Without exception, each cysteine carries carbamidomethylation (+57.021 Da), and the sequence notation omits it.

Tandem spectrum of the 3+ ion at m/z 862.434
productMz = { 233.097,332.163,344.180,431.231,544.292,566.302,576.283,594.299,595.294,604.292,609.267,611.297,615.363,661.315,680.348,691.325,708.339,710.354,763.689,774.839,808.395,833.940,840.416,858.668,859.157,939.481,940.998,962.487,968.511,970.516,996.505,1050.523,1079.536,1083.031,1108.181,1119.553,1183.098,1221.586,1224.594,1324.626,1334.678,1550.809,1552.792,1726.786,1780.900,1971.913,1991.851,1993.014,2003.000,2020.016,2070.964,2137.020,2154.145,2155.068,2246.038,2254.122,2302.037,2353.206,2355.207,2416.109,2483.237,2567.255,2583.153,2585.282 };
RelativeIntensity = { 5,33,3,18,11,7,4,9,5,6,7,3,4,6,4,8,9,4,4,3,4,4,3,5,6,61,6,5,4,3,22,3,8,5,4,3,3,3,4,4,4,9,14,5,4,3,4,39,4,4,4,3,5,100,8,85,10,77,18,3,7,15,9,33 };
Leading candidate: TMVVYNPDITNYIVRFDPNWK [fairly high]
Calculated mass: 2584.2784 Da
Share of listed intensity explained: 64%
Backbone bonds with an ion: 9 of 20
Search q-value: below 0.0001
Measured neutral mass: 2584.280 Da
Order taken from the database: T1-M2, D8-I9, T10-V14, R15-D17, P18-K21
Annotated peaks: {"y17": 2155.068, "y18": 2254.122, "y19": 2353.206, "y15^2": 939.481, "b3": 332.163, "precursor": 2585.282, "y16^2": 996.505, "b4": 431.231, "y12": 1552.792, "y4": 544.292, "b5": 594.299, "b6": 708.339, "a5": 566.302, "b2": 233.097, "y7": 962.487, "y14": 1780.900, "a6": 680.348, "b5-H2O": 576.283}

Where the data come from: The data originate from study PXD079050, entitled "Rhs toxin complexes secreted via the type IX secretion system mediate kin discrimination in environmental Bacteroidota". This sample is of Chryseobacterium nematophagum origin. The sample: material: culture supernatant (secreted proteins); genotype: wild type; time: overnight culture; extract: TCA precipitation. Proteins were subjected to digestion with trypsin. Spectrometer: timsTOF HT.